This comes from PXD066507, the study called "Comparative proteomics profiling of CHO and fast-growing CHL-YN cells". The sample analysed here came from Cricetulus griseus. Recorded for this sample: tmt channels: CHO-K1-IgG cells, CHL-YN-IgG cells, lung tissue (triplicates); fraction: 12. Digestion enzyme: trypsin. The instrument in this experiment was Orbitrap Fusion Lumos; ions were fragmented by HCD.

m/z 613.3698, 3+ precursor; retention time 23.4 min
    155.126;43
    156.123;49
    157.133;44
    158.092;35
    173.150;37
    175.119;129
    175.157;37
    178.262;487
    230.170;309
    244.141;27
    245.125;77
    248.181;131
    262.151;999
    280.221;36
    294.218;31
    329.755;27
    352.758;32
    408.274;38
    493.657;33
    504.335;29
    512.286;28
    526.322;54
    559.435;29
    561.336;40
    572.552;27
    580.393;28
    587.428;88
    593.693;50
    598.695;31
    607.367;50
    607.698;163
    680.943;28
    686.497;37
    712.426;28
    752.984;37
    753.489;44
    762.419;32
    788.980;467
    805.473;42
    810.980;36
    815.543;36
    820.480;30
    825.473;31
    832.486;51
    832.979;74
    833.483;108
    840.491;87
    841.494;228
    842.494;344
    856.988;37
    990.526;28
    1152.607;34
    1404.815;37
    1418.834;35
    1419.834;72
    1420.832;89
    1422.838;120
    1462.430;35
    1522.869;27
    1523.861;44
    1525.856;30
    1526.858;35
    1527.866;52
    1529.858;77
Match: (+229.16)-K(+229.16)VESTK(+229.16)TDSR
Posterior probability: 99%
Mods: a TMT 6/10/11-plex tag on the N-terminus, a TMT 6/10/11-plex tag on K1 and a TMT 6/10/11-plex tag on K6 | Monoisotopic mass: 1837.0878 Da | Mass error: -0.1 ppm | Bond coverage: 6 of 9 | Protein's organism: Cricetulus griseus | Neutral mass: 1837.088 Da
Fragment annotation: 175.119 [y(1)], 262.151 [y(2)], 512.286 [y(7)++], 1152.607 [y(8)], 587.428 [b(1)], 294.218 [b(1)++], 686.497 [b(2)], 815.543 [b(3)], 408.274 [b(3)++], 680.943 [b(6)++], 788.980 [b(8)++], 158.092 [y(1)-NH3], 244.141 [y(2)-H2O], 245.125 [y(2)-NH3], 559.435 [a(1)], 607.367 [precursor-H2O+++], 607.698 [precursor-NH3+++], 230.170 [intact tag]